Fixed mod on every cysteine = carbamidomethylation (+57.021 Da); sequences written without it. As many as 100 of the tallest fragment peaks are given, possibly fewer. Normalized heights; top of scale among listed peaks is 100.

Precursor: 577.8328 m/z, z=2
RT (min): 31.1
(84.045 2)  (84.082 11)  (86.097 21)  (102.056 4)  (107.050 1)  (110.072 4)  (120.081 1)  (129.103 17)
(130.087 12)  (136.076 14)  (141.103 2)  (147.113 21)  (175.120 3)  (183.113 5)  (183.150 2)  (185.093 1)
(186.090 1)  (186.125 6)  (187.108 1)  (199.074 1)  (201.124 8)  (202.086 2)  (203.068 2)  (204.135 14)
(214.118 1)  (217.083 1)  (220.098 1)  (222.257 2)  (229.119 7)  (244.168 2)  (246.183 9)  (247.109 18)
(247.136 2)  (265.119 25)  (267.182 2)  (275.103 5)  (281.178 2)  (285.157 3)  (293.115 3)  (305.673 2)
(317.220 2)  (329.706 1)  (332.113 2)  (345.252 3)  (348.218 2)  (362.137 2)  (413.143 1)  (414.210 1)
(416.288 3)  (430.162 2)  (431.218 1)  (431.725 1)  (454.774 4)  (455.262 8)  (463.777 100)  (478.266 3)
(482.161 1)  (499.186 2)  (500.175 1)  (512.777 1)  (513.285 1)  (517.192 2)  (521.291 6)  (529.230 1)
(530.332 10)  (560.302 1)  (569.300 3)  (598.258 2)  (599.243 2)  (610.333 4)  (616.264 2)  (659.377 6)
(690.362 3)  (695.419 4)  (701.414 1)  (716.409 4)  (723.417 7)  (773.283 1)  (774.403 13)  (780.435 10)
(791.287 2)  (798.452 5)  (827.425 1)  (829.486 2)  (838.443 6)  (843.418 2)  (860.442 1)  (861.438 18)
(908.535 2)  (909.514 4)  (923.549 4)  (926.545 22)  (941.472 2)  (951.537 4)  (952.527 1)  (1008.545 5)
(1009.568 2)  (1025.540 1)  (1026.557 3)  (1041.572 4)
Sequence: LDPIRENLGK [confident]
PTMs: none | Elemental formula: C50H87N15O16 | Calculated monoisotopic mass: 1153.6455 Da | Matched intensity: 56% | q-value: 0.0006 | Protein: Receptor-interacting serine/threonine-protein kinase 1 (RIPK1, Q13546) | Position in protein: 587-596 | Protein's organism: Homo sapiens | Precursor neutral mass: 1153.651 Da | Residues whose order the peaks leave open: E6-N7
Explained peaks: 84.05 -> imm E-H2O; 84.08 -> imm K-NH3; 86.10 -> imm L/I; 102.06 -> imm E; 129.10 -> y1-H2O; 130.09 -> y1-NH3; 147.11 -> y1; 186.13 -> y2-H2O; 187.11 -> y2-NH3; 201.12 -> a2; 204.14 -> y2; 229.12 -> b2; 285.16 -> internal NLG; 317.22 -> y3; 454.77 -> y8-H2O++; 455.26 -> y8-NH3++; 463.78 -> y8++; 512.78 -> y9-NH3++; 521.29 -> y9++; 560.30 -> y5; 610.33 -> internal PIREN; 716.41 -> y6; 723.42 -> internal PIRENL; 829.49 -> y7; 838.44 -> b7; 908.54 -> y8-H2O; 909.51 -> y8-NH3; 926.55 -> y8; 951.54 -> b8; 1008.55 -> b9; 1041.57 -> y9

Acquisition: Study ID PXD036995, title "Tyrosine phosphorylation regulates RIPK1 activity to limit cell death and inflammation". Species: Homo sapiens. The sample: strain: HEK293T; material: cells; genotype: overexpression of Flag-tagged human RIPK1; treatment: anti-Flag pull-down of Flag-RIPK1; extract: anti-Flag immunoprecipitate, in-gel tryptic digest. Digestion: trypsin. These are HCD spectra acquired on Orbitrap Fusion.